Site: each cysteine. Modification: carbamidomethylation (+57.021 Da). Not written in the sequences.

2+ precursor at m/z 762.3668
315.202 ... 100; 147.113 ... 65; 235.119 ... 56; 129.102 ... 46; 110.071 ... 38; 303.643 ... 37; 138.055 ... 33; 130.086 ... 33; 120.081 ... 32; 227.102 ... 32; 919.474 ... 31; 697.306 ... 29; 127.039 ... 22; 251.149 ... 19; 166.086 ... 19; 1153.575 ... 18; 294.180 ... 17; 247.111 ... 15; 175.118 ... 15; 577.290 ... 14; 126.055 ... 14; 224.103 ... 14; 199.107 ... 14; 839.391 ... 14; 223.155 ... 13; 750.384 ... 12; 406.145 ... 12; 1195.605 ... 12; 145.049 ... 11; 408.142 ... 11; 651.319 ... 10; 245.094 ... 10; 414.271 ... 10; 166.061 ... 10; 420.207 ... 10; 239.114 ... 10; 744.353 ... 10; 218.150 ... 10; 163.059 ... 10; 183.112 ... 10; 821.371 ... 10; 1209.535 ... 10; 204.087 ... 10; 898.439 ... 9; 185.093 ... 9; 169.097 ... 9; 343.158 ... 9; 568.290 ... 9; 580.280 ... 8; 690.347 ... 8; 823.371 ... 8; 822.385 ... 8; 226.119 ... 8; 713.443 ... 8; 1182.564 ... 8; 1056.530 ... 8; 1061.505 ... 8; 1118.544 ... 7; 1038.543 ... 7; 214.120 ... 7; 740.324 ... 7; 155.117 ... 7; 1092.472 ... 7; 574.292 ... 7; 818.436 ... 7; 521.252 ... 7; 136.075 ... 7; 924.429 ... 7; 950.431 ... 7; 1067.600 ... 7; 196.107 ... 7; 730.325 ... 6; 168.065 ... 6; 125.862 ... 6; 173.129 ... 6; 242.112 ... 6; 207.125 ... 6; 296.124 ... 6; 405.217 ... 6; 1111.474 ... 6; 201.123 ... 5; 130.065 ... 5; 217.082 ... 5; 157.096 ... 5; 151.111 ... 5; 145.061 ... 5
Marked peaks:
147.113: y1 +K
218.150: y2 +A
315.202: y3 +P
414.271: y4 +V
574.292: y5 +C
818.436: y7 +MI
919.474: y8 +T
1056.530: y9 +H
1153.575: y10 +P
577.290: y10++
690.347: y12++ +PE
145.061: b2 +GS
242.112: b3 +P
950.431: b9
1209.535: b11 +CV
129.102: y1-H2O
130.086: y1-NH3
201.123: y2-NH3
1038.543: y9-H2O
568.290: y10-H2O++
224.103: b3-H2O
1092.472: b10-H2O
214.120: a3
740.324: int. PHTMIC
110.071: imm(H)
Peptide call: GSPEPHTMICVPAK
Confidence in the match: firm
Lower-ranked matches: none
Error: -5.4 ppm | Bonds covered: 11 of 13 | From protein: Ribonucleases P/MRP protein subunit POP1 (POP1, Q99575) | Protein positions: 867-880 | Observed mass: 1522.719 Da

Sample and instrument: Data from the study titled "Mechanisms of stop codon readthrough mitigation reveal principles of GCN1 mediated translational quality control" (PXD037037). The study covers Caenorhabditis elegans and Homo sapiens. Protease used: trypsin. Fragment spectra were generated by HCD and measured on Q Exactive HF.